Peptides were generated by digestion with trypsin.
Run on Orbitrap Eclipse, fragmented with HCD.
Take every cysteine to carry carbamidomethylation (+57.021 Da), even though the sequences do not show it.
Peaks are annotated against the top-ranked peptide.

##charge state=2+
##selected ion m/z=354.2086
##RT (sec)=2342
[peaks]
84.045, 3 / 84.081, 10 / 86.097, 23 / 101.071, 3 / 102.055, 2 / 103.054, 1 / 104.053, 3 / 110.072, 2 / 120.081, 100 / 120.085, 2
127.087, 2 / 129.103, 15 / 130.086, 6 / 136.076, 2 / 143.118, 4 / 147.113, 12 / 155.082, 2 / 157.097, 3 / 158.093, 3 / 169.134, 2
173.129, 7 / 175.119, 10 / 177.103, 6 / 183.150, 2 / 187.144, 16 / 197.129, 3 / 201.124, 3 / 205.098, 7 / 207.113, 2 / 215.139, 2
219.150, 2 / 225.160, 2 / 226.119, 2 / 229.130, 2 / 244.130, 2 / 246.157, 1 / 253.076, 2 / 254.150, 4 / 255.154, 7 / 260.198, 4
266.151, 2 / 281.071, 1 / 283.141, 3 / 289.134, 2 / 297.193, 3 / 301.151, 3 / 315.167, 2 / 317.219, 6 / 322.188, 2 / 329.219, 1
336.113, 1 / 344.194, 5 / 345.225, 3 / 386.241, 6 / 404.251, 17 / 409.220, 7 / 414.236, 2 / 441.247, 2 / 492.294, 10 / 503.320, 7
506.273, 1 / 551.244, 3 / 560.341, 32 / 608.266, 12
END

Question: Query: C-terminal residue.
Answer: Lysine (K)

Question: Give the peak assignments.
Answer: 84.081 immonium K-NH3, 86.097 immonium L/I, 120.081 immonium F, 129.103 y1-H2O, 130.086 y1-NH3, 147.113 y1, 157.097 internal-GV, 177.103 a2, 205.098 b2, 226.119 internal-GVS-H2O, 244.130 internal-GVS, 260.198 y2, 301.151 internal-GVSG, 317.219 y3, 386.241 y4-H2O, 404.251 y4, 503.320 y5, 560.341 y6

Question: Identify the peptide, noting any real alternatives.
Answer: FGVSGLK 99%

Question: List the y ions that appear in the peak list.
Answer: y1, y2, y3, y4, y5 and y6.

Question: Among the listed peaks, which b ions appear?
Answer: b2.

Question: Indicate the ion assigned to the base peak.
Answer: m/z: 120.081 | Ion: immonium F | Description: the immonium ion of phenylalanine

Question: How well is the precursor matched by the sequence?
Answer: By calculation the m/z is 354.2080, which means an error of +1.8 ppm.